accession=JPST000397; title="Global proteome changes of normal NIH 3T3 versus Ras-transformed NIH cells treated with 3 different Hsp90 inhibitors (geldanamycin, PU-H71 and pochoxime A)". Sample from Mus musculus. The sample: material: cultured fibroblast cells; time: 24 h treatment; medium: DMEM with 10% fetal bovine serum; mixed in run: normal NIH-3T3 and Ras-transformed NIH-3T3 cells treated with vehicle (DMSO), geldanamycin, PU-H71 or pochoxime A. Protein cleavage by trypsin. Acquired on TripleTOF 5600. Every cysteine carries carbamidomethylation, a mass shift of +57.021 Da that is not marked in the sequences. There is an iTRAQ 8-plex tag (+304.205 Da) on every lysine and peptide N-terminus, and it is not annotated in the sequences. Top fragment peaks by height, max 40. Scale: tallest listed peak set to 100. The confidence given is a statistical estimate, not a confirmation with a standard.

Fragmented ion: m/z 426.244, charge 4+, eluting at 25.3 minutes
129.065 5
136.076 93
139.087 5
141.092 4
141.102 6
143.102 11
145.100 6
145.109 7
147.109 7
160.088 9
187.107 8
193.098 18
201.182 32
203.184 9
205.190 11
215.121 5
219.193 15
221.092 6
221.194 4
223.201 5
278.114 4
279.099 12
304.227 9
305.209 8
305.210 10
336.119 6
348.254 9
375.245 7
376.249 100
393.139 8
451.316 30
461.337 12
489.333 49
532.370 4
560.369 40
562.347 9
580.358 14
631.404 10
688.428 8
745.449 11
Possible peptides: {"ALAAGGYDVEK": 0.99}
PTMs: only the fixed ones; Elemental formula: C62[13C]14H124N18[15N]2O23; Calculated monoisotopic mass: 1700.9559 Da; Matched intensity: 73%; Bonds covered: 8 of 10
Marked peaks: {"y1": 451.316, "y2": 580.358, "b1": 376.249, "b2": 489.333, "b3": 560.369, "b4": 631.404, "b5": 688.428, "b6": 745.449, "y2-H2O": 562.347, "a1": 348.254, "a2": 461.337, "a3": 532.370, "int. AG": 129.065, "int. GY-CO": 193.098, "int. GY": 221.092, "int. GGY": 278.114, "int. YD": 279.099, "int. GYD": 336.119, "int. GGYD": 393.139, "imm. Y": 136.076, "whole tag": 305.210}